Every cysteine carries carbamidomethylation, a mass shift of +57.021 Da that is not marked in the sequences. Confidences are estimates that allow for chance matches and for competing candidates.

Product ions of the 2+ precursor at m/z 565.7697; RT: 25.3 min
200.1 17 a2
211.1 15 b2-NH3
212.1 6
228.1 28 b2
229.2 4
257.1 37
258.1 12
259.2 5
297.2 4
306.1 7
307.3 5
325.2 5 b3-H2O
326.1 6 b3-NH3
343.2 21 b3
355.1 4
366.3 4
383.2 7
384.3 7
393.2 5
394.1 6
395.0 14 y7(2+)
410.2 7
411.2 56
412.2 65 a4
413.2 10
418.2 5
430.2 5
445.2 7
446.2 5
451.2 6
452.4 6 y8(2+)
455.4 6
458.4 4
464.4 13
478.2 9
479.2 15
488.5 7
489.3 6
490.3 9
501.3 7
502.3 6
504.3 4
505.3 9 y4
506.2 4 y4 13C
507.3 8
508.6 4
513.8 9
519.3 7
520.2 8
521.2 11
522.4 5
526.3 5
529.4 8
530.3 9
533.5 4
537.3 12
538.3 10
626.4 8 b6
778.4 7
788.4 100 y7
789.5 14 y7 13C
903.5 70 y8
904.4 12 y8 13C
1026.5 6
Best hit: NLDPSVNDEK
Confidence: highly likely
Other possibilities: none found
PTMs: none; Formula: C46H75N13O20; Theoretical neutral mass: 1129.5251 Da; Source protein: Polyadenylate-binding protein (TCDM_00069, V5DUJ1); Location: 190-199; Organism: Trypanosoma cruzi; Neutral mass: 1129.525 Da; Residues the ladder does not order: N1-L2, P4-V6, N7-K10

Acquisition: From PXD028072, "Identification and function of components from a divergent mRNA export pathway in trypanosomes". The sample comes from Trypanosoma cruzi Dm28c. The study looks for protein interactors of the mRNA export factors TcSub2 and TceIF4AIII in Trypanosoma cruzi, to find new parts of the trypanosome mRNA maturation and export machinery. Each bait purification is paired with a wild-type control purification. Recorded for this sample: strain: Dm28c; treatment: pull-down bait TceIF4AIII. The sample was digested using trypsin. Measured on LTQ Orbitrap XL ETD. The fragment scans are low resolution (about ±0.5 m/z).